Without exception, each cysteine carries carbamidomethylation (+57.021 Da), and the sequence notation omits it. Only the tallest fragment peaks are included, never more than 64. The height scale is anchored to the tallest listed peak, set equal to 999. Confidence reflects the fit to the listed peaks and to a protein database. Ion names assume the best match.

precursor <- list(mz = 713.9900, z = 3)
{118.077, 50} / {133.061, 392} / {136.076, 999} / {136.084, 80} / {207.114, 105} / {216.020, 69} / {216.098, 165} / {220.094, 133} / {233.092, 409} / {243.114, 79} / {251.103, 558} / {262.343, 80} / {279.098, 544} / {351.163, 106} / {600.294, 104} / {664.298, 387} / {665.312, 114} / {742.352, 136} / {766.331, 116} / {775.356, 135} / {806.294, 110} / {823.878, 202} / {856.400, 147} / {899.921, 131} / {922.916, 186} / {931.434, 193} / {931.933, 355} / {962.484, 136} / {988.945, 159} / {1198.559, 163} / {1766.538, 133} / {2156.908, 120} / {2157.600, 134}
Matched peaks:
mz,ion
133.061,y1 +N
220.094,y2 +S
823.878,y14 2+
931.434,y16 2+ +SQ
988.945,y17 2+ +D
279.098,b2 +YD
664.298,b6
665.312,y11-H2O 2+
922.916,y16-NH3 2+
251.103,a2
216.098,int. SQ
136.076,imm. Y
931.933,y16 2+ isotope
Hits:
1. YDSQVAEENRFHPSM[Oxidation]LSN [90%]
Modified residues: oxidation on M15
Chemical formula: C90H134N26O33S
Explained intensity: 63%
Cleavages seen: 6 of 17
Source protein: mRNA-capping enzyme (RNGTT, O60942)
Location: 35-52
Species: Homo sapiens

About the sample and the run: This sample is of Homo sapiens origin. Peptides were fragmented with HCD.